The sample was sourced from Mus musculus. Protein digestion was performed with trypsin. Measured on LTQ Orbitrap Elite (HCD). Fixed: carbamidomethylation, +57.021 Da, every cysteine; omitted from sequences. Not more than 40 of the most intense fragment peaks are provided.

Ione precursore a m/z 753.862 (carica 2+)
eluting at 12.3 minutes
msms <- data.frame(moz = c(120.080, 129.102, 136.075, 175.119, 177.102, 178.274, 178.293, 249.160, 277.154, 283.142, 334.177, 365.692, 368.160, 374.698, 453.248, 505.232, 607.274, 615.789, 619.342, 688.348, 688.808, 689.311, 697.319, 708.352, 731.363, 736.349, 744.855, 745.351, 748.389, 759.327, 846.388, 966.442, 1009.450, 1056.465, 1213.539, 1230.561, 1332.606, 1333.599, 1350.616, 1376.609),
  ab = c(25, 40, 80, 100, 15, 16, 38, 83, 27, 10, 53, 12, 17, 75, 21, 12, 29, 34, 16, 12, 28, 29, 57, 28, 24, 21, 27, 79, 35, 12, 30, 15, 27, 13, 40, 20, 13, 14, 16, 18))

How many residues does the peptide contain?
A total of 11 residues.

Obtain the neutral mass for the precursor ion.
(m/z − 1.00728) × 2 = 1505.709 Da.

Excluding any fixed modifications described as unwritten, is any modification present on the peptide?
No, nothing to report.

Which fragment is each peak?
- 120.080: imm. F
- 136.075: imm. Y
- 175.119: y1
- 249.160: a2
- 277.154: b2
- 334.177: b3
- 365.692: y5-H2O^2+
- 368.160: internal YGF
- 374.698: y5^2+
- 505.232: y7-NH3^2+
- 607.274: y9-NH3^2+
- 615.789: y9^2+
- 619.342: y4
- 688.808: y10-NH3^2+
- 689.311: y10-NH3^2+ isotope
- 697.319: y10^2+
- 731.363: y5-NH3
- 744.855: prec-H2O^2+
- 745.351: prec-NH3^2+
- 748.389: y5
- 759.327: b6
- 846.388: y6-NH3
- 1009.450: y7-NH3
- 1213.539: y9-NH3
- 1230.561: y9
- 1332.606: b10
- 1333.599: b10 isotope
- 1376.609: y10-NH3

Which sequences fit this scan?
IYGFYDECKRR
Assignment confidence: near certain, 99%
Also possible: none found

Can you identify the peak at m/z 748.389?
That peak, m/z 748.389, is y5: the last 5 residues (ECKRR), charge 1+.

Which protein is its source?
Serine/threonine-protein phosphatase PP1-alpha catalytic subunit (Ppp1ca, P62137), residues 133 to 143; it is shared, with other genes numbering 2.

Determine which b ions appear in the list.
b2, b3, b6 and b10.

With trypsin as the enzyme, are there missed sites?
The chain stayed uncut after K9 and R10, which makes 2.